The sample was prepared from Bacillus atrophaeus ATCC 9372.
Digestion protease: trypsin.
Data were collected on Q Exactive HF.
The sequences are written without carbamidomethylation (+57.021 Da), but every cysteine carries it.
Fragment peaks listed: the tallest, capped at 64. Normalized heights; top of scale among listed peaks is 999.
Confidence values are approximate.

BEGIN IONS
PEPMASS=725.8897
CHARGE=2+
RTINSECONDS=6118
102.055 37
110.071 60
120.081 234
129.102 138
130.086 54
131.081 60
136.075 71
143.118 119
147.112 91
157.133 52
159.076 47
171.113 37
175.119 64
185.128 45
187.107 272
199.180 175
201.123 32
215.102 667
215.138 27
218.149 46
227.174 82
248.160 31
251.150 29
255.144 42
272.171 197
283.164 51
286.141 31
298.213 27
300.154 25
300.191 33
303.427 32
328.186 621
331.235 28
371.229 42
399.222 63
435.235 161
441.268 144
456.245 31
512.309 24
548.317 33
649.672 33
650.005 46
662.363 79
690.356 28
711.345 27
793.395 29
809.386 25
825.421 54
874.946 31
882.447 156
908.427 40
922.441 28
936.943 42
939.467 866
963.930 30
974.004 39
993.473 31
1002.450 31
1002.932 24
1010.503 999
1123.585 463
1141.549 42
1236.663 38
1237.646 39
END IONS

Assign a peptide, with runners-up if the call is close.
DVIIAGGYNIYPR [firm]

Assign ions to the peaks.
immonium Y	136.075
IA-28 internal	157.133
y1	175.119
IA internal	185.128
a2	187.107
II-28 internal	199.180
b2	215.102
II internal	227.174
y2-17	255.144
y2	272.171
IIA internal	298.213
a3	300.191
b3	328.186
y3	435.235
b4	441.268
b5	512.309
y4	548.317
y5	662.363
y6	825.421
y7	882.447
y8-17	922.441
y8	939.467
y9-17	993.473
y9	1010.503
y10	1123.585
y11	1236.663

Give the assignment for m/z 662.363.
The peak at m/z 662.363 is the ion y5, which here means the last 5 residues (NIYPR), charge 1+.

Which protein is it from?
Long-chain-fatty-acid--CoA ligase (BATR1942_12040, A0ABM5M014), residues 455 to 467.

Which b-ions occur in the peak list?
b2, b3, b4 and b5.